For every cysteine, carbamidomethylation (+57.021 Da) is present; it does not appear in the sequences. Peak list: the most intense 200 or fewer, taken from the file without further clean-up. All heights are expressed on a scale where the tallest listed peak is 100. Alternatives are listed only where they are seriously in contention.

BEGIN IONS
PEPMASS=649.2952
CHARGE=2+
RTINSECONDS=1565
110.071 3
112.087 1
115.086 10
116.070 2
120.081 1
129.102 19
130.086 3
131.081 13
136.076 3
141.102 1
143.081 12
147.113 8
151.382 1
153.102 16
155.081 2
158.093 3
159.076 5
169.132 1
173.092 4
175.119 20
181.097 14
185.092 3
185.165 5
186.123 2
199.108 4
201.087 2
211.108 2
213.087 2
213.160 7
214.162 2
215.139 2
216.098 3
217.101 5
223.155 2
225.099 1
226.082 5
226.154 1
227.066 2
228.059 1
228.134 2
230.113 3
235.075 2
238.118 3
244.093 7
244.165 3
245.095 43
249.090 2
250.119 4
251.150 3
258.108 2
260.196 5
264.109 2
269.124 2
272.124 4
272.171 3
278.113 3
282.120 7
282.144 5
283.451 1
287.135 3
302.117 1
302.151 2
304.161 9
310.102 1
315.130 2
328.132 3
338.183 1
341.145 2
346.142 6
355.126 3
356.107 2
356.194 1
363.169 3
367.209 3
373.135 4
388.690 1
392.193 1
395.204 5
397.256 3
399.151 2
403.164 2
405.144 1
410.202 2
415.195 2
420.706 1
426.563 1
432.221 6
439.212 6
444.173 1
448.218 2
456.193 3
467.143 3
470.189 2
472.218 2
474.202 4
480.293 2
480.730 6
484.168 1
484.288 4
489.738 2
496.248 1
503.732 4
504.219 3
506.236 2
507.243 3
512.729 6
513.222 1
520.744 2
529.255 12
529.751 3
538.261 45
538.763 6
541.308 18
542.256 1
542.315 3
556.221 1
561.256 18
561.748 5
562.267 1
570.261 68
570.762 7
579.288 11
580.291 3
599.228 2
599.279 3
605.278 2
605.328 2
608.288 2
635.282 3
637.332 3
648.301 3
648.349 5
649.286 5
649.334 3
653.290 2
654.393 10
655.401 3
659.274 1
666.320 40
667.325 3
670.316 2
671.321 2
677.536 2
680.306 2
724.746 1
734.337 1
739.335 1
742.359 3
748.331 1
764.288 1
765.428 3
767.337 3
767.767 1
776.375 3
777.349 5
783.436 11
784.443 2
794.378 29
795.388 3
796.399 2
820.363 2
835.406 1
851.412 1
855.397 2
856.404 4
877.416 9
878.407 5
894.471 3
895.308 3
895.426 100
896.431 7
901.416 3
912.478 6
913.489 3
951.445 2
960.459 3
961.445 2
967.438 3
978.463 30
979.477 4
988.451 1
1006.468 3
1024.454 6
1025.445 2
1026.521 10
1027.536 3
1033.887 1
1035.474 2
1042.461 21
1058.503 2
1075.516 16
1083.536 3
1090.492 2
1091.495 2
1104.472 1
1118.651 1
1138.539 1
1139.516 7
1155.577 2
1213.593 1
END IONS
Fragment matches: y1 +R 175.119, y2 +E 304.161, y3 +Q 432.221, y4 +F 579.288, y5 +S 666.320, y6 +Q 794.378, y7 +T 895.426, y7(2+) 448.218, y8 +M(ox) 1042.461, y9 +P 1139.516, y9(2+) 570.261, b2 +SA 159.076, b4 +PM(ox) 403.164, y1-NH3 158.093, y2-NH3 287.135, y3-NH3 415.195, y4-NH3 562.267, y6-H2O 776.375, y6-NH3 777.349, y6-H2O(2+) 388.690, y7-H2O 877.416, y7-NH3 878.407, y7-H2O(2+) 439.212, y8-CH4SO 978.463, y8-H2O 1024.454, y8-H2O(2+) 512.729, y8-NH3(2+) 513.222, y9-CH4SO 1075.516, y9-CH4SO(2+) 538.261, y9-H2O(2+) 561.256, y9-NH3(2+) 561.748, b3-H2O 238.118, a2 131.081, a3 228.134, int(QS) 216.098, int(PM(ox)-CO) 217.101, int(TQ) 230.113, int(PM(ox)) 245.095, int(M(ox)T) 249.090, int(QE) 258.108, int(PM(ox)T-H2O) 328.132, int(PM(ox)T) 346.142, int(PM(ox)TQ) 474.202, immonium R-NH3 112.087, immonium F 120.081, y9-CH4SO(2+) M+1 538.763, y9(2+) M+1 570.762, y4 M+1 580.291, y5 M+1 667.325, y6 M+1 795.388, y7 M+1 896.431
Sequence: SAPM(ox)TQSFQER (0.99)
Modified residues: oxidation on M4
Precursor error: -0.8 ppm
Intensity explained: 55%
Cleavages seen: 9 of 10
Source protein: Endonuclease domain-containing 1 protein (ENDOD1, O94919)
Protein's organism: Homo sapiens
Measured neutral mass: 1296.576 Da
Residues the ladder does not order: S1-A2
Likely co-fragmented peptide: AAENEEIGSHIK, 2+, precursor 649.32. Ions: b2 143.081, y1 147.113, y2 260.196, b3 272.124, y3 397.256, y4 484.288, y5 541.308, y6 654.393, y7 783.436, y8 912.478, y9 1026.521

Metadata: Sample source (organism): Homo sapiens. Conditions of this sample: clinical group: histologically normal; time: adult; material: platelets; extract: SDS-PAGE gel protein fractionation; method: gel fractionation, LTQ Orbitrap Elite; fraction: 11. For these spectra the fragmentation method was HCD.